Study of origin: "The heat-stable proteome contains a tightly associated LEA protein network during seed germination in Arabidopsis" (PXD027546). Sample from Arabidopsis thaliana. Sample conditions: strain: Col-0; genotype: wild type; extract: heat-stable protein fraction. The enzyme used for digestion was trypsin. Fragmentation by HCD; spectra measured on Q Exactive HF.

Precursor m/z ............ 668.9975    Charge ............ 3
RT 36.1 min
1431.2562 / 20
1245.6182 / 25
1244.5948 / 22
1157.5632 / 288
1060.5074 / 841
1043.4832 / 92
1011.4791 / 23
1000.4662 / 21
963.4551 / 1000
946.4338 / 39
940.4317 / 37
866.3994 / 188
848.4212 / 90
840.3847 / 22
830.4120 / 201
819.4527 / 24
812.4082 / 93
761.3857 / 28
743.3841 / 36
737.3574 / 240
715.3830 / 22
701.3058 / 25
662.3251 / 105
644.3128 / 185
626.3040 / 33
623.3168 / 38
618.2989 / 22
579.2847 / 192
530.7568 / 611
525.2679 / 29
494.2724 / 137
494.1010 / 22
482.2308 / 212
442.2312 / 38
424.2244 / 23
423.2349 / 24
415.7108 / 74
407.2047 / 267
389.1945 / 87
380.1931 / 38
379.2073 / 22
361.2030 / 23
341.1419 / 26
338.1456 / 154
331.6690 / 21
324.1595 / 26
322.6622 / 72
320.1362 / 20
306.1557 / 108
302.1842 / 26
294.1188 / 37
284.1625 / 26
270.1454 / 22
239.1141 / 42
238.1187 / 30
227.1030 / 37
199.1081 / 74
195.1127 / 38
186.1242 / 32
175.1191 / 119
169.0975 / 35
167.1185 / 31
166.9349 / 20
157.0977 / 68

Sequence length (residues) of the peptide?
Its length is 19 residues.

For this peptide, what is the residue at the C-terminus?
Arginine, i.e. R.

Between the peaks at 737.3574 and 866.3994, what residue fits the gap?
The residue matching the gap of 129.0420 is glutamate (E), residue mass 129.0426.

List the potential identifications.
PAHTPGTVSPPPENEATFR (confidence 99%)

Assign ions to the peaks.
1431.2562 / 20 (n/a)
1245.6182 / 25 (n/a)
1244.5948 / 22 (y11)
1157.5632 / 288 (y10)
1060.5074 / 841 (y9)
1043.4832 / 92 (y9-NH3)
1011.4791 / 23 (n/a)
1000.4662 / 21 (n/a)
963.4551 / 1000 (y8)
946.4338 / 39 (y8-NH3)
940.4317 / 37 (n/a)
866.3994 / 188 (y7)
848.4212 / 90 (b9)
840.3847 / 22 (n/a)
830.4120 / 201 (b9-H2O)
819.4527 / 24 (n/a)
812.4082 / 93 (n/a)
761.3857 / 28 (b8)
743.3841 / 36 (b8-H2O)
737.3574 / 240 (y6)
715.3830 / 22 (n/a)
701.3058 / 25 (n/a)
662.3251 / 105 (b7)
644.3128 / 185 (b7-H2O)
626.3040 / 33 (n/a)
623.3168 / 38 (y5)
618.2989 / 22 (n/a)
579.2847 / 192 (y10(2+))
530.7568 / 611 (y9(2+))
525.2679 / 29 (n/a)
494.2724 / 137 (y4)
494.1010 / 22 (n/a)
482.2308 / 212 (y8(2+))
442.2312 / 38 (int. PGTVS)
424.2244 / 23 (n/a)
423.2349 / 24 (y3)
415.7108 / 74 (b9-H2O(2+))
407.2047 / 267 (b4)
389.1945 / 87 (b4-H2O)
380.1931 / 38 (n/a)
379.2073 / 22 (a4)
361.2030 / 23 (n/a)
341.1419 / 26 (n/a)
338.1456 / 154 (n/a)
331.6690 / 21 (b7(2+))
324.1595 / 26 (n/a)
322.6622 / 72 (b7-H2O(2+))
320.1362 / 20 (n/a)
306.1557 / 108 (b3)
302.1842 / 26 (n/a)
294.1188 / 37 (n/a)
284.1625 / 26 (int. VSP)
270.1454 / 22 (n/a)
239.1141 / 42 (int. HT)
238.1187 / 30 (n/a)
227.1030 / 37 (int. PE)
199.1081 / 74 (int. TP)
195.1127 / 38 (int. PP)
186.1242 / 32 (n/a)
175.1191 / 119 (y1)
169.0975 / 35 (b2)
167.1185 / 31 (int. PP-CO)
166.9349 / 20 (n/a)
157.0977 / 68 (n/a)

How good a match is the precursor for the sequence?
Taking 668.9973 as the calculated m/z, the error equals +0.3 ppm.

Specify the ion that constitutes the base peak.
The peak at m/z 963.4551 comes from y8, that is, the last 8 residues (PENEATFR), charge 1+.